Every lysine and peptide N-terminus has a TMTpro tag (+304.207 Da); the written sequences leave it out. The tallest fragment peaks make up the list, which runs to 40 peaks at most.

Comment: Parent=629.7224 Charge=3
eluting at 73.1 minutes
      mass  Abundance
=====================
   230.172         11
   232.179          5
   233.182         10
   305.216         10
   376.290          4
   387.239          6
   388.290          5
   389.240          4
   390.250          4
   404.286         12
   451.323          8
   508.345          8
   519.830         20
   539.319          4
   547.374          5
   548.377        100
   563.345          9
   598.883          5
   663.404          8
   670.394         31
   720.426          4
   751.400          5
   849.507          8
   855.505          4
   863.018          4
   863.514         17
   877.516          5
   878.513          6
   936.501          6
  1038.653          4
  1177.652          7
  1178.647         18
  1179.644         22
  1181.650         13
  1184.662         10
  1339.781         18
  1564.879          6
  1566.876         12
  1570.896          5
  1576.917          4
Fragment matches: 451.323 -> y1, 548.377 -> y2, 663.404 -> y3, 849.507 -> y5, 404.286 -> b1, 1038.653 -> b4, 519.830 -> b4^2, 563.345 -> b5^2, 1339.781 -> b7, 670.394 -> b7^2, 376.290 -> a1, 305.216 -> intact tag
Putative peptide: VKSDSVDPK [high]
Elemental formula: C65[13C]21H146N14[15N]6O25 | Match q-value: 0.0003 | Protein's organism: Mus musculus | Measured neutral mass: 1886.145 Da

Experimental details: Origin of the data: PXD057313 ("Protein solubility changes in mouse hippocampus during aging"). Biological source: Mus musculus. Proteins were digested with trypsin. Mass spectrometer Orbitrap Exploris 480, fragmentation HCD.